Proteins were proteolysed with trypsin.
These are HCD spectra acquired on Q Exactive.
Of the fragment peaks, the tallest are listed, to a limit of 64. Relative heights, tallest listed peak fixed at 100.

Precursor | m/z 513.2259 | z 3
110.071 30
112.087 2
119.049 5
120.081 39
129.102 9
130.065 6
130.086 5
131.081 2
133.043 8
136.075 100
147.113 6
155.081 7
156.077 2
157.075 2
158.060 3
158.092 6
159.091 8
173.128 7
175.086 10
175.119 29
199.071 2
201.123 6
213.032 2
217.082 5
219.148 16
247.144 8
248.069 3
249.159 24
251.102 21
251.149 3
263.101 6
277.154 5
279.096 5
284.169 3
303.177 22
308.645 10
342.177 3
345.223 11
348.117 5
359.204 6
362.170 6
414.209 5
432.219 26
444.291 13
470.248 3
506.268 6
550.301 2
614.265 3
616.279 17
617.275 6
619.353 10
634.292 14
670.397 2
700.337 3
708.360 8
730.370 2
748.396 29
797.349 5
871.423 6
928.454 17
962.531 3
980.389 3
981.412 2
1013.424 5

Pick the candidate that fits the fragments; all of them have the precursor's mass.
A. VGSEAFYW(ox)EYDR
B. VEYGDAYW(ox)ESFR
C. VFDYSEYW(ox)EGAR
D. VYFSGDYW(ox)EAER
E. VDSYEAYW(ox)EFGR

Choice C, VFDYSEYW(ox)EGAR.

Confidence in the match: good, 90%
Fragment annotation: 175.119 = y1, 303.177 = y3, 432.219 = y4, 634.292 = y5, 797.349 = y6, 1013.424 = y8, 247.144 = b2, 362.170 = b3, 158.092 = y1-NH3, 414.209 = y4-H2O, 616.279 = y5-H2O, 308.645 = y5-H2O^2+, 219.148 = a2, 199.071 = int(SE-H2O), 217.082 = int(SE), 251.102 = int(YS), 263.101 = int(FD), 279.096 = int(DY), 112.087 = immonium R-NH3, 120.081 = immonium F, 136.075 = immonium Y, 159.091 = immonium W